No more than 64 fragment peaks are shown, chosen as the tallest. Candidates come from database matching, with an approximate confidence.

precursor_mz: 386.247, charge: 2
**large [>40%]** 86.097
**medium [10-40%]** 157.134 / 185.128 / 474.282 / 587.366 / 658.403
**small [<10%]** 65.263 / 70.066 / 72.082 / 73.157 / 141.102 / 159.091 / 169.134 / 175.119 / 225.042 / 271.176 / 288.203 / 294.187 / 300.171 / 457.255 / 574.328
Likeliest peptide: IALGNRK [moderate, 80%]
Neutral mass: 770.479 Da
What each peak is: [(86.097, "Imm-L/I"), (587.366, "y5"), (157.134, "a2"), (658.403, "y6"), (185.128, "b2"), (474.282, "y4"), (294.187, "y5 2+"), (457.255, "y4-NH3")]

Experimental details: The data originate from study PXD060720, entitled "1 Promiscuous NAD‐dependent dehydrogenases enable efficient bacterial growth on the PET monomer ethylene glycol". Sample: Paracoccus denitrificans SD1. Sample details: material: cells. The protein sample was treated with trypsin for digestion. Spectra were recorded on Orbitrap Exploris 480 using HCD fragmentation.